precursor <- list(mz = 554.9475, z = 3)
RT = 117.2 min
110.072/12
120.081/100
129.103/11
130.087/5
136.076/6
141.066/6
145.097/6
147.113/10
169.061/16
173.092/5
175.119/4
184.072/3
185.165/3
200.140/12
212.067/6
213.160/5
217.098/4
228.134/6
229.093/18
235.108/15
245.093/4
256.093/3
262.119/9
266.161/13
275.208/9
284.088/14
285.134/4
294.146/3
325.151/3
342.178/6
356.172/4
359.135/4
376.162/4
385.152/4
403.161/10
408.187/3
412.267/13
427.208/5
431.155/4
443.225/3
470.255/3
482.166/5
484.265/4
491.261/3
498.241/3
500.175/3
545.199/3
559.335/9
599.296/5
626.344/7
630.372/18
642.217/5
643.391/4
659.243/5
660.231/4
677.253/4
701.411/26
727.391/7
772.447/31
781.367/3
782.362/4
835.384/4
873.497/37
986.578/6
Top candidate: EGDFNNLTAAAFHKK [0.99]
Modified residues: none | Monoisotopic mass: 1661.8162 Da | Explained intensity: 75% | Bond coverage: 9 of 14 | Species: Homo sapiens | Order taken from the database: E1-N6
Fragment matches: 147.113 y1 | 275.208 y2 | 412.267 y3 | 559.335 y4 | 630.372 y5 | 701.411 y6 | 772.447 y7 | 873.497 y8 | 986.578 y9 | 677.253 b6 | 129.103 y1-H2O | 130.087 y1-NH3 | 169.061 b2-H2O | 284.088 b3-H2O | 431.155 b4-H2O | 545.199 b5-H2O | 659.243 b6-H2O | 660.231 b6-NH3 | 145.097 internal TA-CO | 173.092 internal TA | 200.140 internal NL-CO | 228.134 internal NL | 229.093 internal NN | 262.119 internal FN | 266.161 internal HK | 285.134 internal FH | 342.178 internal NNL | 356.172 internal AFH | 376.162 internal FNN | 427.208 internal AAFH | 443.225 internal NNLT | 484.265 internal AFHK | 110.072 imm(H) | 120.081 imm(F)

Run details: The sample was taken from Homo sapiens. Recorded for this sample: strain: HEK293T; material: cells; method: Q Exactive, data-dependent MS/MS. Proteolytic enzyme: trypsin. Fragmentation technique: HCD.